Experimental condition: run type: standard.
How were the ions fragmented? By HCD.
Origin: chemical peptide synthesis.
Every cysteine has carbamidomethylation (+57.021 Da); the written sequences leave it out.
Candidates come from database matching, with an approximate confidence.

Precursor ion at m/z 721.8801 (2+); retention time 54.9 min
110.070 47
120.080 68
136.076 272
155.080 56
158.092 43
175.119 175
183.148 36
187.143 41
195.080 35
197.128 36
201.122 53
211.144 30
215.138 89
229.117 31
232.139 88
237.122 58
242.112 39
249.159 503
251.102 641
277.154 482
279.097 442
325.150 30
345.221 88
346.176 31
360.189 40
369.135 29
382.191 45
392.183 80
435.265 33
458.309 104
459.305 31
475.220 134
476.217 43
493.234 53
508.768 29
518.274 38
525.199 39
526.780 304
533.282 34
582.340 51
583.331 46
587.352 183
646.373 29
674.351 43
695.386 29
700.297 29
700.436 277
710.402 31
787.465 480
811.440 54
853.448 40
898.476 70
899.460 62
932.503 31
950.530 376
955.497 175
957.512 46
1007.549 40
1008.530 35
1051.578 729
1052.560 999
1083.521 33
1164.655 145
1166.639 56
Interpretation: DYITYSLELLGR
Probability correct: 99%
Modified residues: none
Formula: C66H103N15O21
Precursor error: +0.2 ppm
Matched intensity: 53%
Backbone bonds with an ion: 10 of 11
Measured neutral mass: 1441.746 Da
Order taken from the database: D1-Y2
Matched peaks:
110.070 47 n/a
120.080 68 n/a
136.076 272 imm. Y
155.080 56 n/a
158.092 43 y1-NH3
175.119 175 y1
183.148 36 n/a
187.143 41 int IT-CO
195.080 35 n/a
197.128 36 int IT-H2O
201.122 53 int SL
211.144 30 n/a
215.138 89 int IT
229.117 31 n/a
232.139 88 y2
237.122 58 n/a
242.112 39 n/a
249.159 503 n/a
251.102 641 a2
277.154 482 n/a
279.097 442 b2
325.150 30 n/a
345.221 88 y3
346.176 31 n/a
360.189 40 n/a
369.135 29 n/a
382.191 45 n/a
392.183 80 b3
435.265 33 n/a
458.309 104 y4
459.305 31 n/a
475.220 134 b4-H2O
476.217 43 n/a
493.234 53 b4
508.768 29 n/a
518.274 38 n/a
525.199 39 n/a
526.780 304 n/a
533.282 34 n/a
582.340 51 n/a
583.331 46 n/a
587.352 183 y5
646.373 29 n/a
674.351 43 n/a
695.386 29 n/a
700.297 29 n/a
700.436 277 y6
710.402 31 n/a
787.465 480 y7
811.440 54 n/a
853.448 40 n/a
898.476 70 n/a
899.460 62 n/a
932.503 31 n/a
950.530 376 y8
955.497 175 n/a
957.512 46 n/a
1007.549 40 n/a
1008.530 35 n/a
1051.578 729 y9
1052.560 999 n/a
1083.521 33 n/a
1164.655 145 y10
1166.639 56 n/a
Likely also present: YLLPGSTQFFLR (2+), giving b2 277.154, y4 582.340, y5 710.402, y7 898.476, y8 955.497